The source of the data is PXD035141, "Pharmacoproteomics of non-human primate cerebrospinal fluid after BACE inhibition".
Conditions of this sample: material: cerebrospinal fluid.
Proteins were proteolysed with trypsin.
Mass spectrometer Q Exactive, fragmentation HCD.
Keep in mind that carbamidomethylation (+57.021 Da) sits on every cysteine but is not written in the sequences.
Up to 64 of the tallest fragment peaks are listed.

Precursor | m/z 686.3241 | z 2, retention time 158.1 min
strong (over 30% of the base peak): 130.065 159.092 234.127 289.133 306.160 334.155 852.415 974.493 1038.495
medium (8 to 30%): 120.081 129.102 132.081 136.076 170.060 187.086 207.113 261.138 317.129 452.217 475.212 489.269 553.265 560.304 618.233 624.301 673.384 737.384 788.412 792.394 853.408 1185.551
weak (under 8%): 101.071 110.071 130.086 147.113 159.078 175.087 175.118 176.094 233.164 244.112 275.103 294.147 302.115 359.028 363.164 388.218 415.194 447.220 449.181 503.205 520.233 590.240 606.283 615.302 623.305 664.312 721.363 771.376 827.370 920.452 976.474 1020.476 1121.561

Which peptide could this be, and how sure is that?
1. WFWDLATGTM(ox)K [near certain]

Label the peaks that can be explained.
120.08 immonium F; 129.10 y1-18; 130.09 y1-17; 147.11 y1; 159.08 int(TG); 159.09 immonium W; 294.15 y2; 302.12 int(WD); 306.16 a2; 334.16 b2; 388.22 y4-64; 415.19 int(WDL); 449.18 int(FWD); 452.22 y4; 489.27 y5-64; 520.23 b3; 553.27 y5; 560.30 y6-64; 624.30 y6; 673.38 y7-64; 737.38 y7; 788.41 y8-64; 852.42 y8; 974.49 y9-64; 1020.48 y9-18; 1038.50 y9; 1121.56 y10-64; 1185.55 y10

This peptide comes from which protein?
Hemopexin (EGK_06541, G7NE15), residues 168 to 178 (shared; other genes: 1).

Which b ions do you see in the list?
b2 and b3.

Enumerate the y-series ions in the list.
y1, y2, y4, y5, y6, y7, y8, y9 and y10.

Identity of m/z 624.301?
m/z 624.301 is identified as y6, representing the last 6 residues (ATGTMK), charge 1+.